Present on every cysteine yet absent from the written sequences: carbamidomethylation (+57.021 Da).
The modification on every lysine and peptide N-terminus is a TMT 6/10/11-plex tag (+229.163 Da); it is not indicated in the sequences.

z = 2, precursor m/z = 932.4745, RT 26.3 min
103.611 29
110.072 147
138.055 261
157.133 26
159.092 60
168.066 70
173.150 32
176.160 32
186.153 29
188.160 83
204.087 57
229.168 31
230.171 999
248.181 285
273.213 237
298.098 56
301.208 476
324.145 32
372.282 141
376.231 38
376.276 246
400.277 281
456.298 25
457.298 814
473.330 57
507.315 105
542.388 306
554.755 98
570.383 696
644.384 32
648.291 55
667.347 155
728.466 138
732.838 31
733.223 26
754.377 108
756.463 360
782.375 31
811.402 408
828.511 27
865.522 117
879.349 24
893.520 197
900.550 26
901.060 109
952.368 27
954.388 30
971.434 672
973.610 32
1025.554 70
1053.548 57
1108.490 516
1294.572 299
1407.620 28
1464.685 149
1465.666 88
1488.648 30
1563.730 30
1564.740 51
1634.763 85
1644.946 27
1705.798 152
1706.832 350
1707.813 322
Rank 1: AVGIWHCGSCMK, near certain, 99%
Mods: only the fixed ones
Monoisotopic mass: 1862.9359 Da
Precursor mass error: -0.8 ppm
Backbone bonds with an ion: 11 of 11
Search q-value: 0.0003
Measured neutral mass: 1862.934 Da
Residues whose order the peaks leave open: none
Peak assignments:
103.611 29 none
110.072 147 H immonium
138.055 261 none
157.133 26 none
159.092 60 W immonium
168.066 70 none
173.150 32 none
176.160 32 none
186.153 29 none
188.160 83 none
204.087 57 none
229.168 31 none
230.171 999 tag ion
248.181 285 none
273.213 237 a(1)
298.098 56 int. HC
301.208 476 b(1)
324.145 32 int. WH
372.282 141 a(2)
376.231 38 none
376.276 246 y(1)
400.277 281 b(2)
456.298 25 none
457.298 814 b(3)
473.330 57 none
507.315 105 y(2)
542.388 306 a(4)
554.755 98 y(7)++
570.383 696 b(4)
644.384 32 none
648.291 55 none
667.347 155 y(3)
728.466 138 a(5)
732.838 31 y(10)++
733.223 26 none
754.377 108 y(4)
756.463 360 b(5)
782.375 31 y(11)++
811.402 408 y(5)
828.511 27 none
865.522 117 a(6)
879.349 24 none
893.520 197 b(6)
900.550 26 none
901.060 109 none
952.368 27 none
954.388 30 none
971.434 672 y(6)
973.610 32 none
1025.554 70 a(7)
1053.548 57 b(7)
1108.490 516 y(7)
1294.572 299 y(8)
1407.620 28 none
1464.685 149 y(10)
1465.666 88 none
1488.648 30 none
1563.730 30 y(11)
1564.740 51 y(11) isotope
1634.763 85 none
1644.946 27 none
1705.798 152 none
1706.832 350 none
1707.813 322 none

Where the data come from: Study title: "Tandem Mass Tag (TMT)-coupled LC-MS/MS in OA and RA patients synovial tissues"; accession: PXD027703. Sample species: Homo sapiens. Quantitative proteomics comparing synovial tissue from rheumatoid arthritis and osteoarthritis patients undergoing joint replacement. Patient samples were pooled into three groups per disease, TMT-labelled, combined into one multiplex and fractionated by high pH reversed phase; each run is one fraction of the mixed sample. Conditions of this sample: run type: fraction series; material: synovial tissue; mixed groups: rheumatoid arthritis pools and osteoarthritis pools; extract: high pH reversed-phase peptide fraction. Digest: trypsin. Instrument: Q Exactive; fragmentation: HCD.